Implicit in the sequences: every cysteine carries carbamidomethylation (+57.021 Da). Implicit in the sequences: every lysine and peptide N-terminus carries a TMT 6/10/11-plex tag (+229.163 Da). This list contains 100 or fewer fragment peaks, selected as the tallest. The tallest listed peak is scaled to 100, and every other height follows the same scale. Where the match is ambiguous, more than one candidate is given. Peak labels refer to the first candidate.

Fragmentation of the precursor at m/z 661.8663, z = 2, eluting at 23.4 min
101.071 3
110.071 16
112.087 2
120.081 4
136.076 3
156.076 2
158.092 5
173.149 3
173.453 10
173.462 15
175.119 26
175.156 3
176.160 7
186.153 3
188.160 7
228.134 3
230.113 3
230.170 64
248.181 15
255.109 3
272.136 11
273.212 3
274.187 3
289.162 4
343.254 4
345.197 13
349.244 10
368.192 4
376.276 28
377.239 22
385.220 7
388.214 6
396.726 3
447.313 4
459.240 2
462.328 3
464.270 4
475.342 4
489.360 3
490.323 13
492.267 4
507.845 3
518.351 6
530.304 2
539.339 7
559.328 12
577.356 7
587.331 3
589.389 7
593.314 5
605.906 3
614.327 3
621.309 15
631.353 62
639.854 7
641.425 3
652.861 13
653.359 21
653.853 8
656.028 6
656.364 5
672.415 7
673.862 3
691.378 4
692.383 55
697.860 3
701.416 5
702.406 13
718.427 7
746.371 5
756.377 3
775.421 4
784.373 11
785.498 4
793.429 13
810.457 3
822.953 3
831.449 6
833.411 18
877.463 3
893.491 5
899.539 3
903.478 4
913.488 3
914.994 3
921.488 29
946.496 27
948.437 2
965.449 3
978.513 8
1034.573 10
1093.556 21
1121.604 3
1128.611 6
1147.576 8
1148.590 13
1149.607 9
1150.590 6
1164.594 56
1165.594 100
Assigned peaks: y1 +R (175.119) | y2 +N (289.162) | y4 +QL (530.304) | y5 +T (631.353) | y7 +SD (833.411) | y8 +L (946.496) | b1 +F (377.239) | b2 +L (490.323) | b3 +S (577.356) | b4 +D (692.383) | b5 +T (793.429) | b6 +Q (921.488) | b7 +L (1034.573) | y1-NH3 (158.092) | y2-NH3 (272.136) | y3-NH3 (385.220) | y5-NH3 (614.327) | b5-H2O (775.421) | b6-H2O (903.478) | a1 (349.244) | a2 (462.328) | a6 (893.491) | p-H2O²⁺ (652.861) | p-NH3²⁺ (653.359) | imm(Q) (101.071) | imm(R-NH3) (112.087) | imm(F) (120.081) | cleaved tag (230.170)
Peptide: FLSDTQLNR (99%)
Modifications: only the fixed ones
Monoisotopic mass: 1321.7193 Da
Error: -0.9 ppm
Backbone bonds with an ion: 8 of 8
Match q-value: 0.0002
Taxon: Homo sapiens
Precursor neutral mass: 1321.718 Da
Probable co-eluting peptide: LTDIINNDHENVK (3+, m/z 661.70): y1 (376.276) | y2 (475.342) | b3 (559.328) | y3 (589.389) | b4 (672.415) | y4 (718.427) | b5 (785.498) | b6 (899.539) | b8 (1128.611)

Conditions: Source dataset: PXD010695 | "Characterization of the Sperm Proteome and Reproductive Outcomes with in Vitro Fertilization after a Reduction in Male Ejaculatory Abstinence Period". Species of origin: Homo sapiens. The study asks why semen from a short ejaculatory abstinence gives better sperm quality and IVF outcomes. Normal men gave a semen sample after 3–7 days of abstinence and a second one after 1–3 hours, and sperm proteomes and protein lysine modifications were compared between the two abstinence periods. Sample conditions: material: sperm from semen; clinical group: normal. Protein digestion was performed with trypsin. Fragmentation by HCD; spectra measured on Orbitrap Fusion.